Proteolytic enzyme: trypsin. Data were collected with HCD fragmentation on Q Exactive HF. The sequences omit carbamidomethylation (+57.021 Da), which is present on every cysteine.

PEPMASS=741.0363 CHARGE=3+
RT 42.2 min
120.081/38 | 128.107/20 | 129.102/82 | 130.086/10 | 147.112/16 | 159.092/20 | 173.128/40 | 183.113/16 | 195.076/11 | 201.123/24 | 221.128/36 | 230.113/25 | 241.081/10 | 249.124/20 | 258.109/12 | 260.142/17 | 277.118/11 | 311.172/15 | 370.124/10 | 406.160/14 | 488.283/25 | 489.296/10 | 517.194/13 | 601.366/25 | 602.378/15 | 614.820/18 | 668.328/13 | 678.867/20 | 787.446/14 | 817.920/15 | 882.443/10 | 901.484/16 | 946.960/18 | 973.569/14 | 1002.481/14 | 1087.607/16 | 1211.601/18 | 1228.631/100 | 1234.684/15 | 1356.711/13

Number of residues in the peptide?
Length: 18 residues.

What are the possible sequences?
VTQEEFMKPTENWLNNLK (99%)

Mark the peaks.
y10 at 1228.631, y1-18 at 129.102, a2 at 173.128, imm F at 120.081, int. TQ at 230.113, y4 at 488.283, y5 at 601.366, b2 at 201.123, y11^2 at 678.867, int. EF-28 at 249.124, imm W at 159.092, y10-17 at 1211.601, y10^2 at 614.820, y15^2 at 946.960, int. MK at 260.142, y1 at 147.112, b2-18 at 183.113, y7 at 901.484, b3-18 at 311.172, y13^2 at 817.920, y16-17^2 at 1002.481, int. EEF at 406.160, y6 at 787.446, int. QE at 258.109, int. EF at 277.118, y14^2 at 882.443, y1-17 at 130.086

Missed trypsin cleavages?
No missed sites.

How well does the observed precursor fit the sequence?
Error -0.6 ppm vs. calculated m/z 741.0368.